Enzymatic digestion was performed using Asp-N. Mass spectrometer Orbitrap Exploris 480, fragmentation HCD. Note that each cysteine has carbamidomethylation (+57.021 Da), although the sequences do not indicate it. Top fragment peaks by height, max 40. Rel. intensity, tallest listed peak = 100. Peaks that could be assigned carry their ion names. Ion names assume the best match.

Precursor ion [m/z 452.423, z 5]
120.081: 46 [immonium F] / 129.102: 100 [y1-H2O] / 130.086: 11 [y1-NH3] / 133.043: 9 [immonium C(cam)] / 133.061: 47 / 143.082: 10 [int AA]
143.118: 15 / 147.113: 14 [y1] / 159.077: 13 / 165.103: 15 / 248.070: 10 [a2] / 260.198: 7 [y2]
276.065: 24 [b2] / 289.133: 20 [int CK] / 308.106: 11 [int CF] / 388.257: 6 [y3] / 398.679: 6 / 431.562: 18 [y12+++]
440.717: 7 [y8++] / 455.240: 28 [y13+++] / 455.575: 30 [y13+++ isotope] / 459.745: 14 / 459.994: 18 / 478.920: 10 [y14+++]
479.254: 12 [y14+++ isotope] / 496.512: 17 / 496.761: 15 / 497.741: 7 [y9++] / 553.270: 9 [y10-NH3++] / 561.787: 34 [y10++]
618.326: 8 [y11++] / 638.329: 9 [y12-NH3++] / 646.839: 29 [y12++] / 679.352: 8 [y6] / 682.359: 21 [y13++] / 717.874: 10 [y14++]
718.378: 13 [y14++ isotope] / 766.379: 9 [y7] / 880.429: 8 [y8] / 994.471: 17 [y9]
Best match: DCFCKIAAGIKNNSN(-nh3)GHQLK
Reliability: moderate
Runners-up: DCFCKIAAGIKNNSNGHQ(-nh3)LK (very low)
The doubt is over which residue is modified.
Precursor neutral mass: 2257.079 Da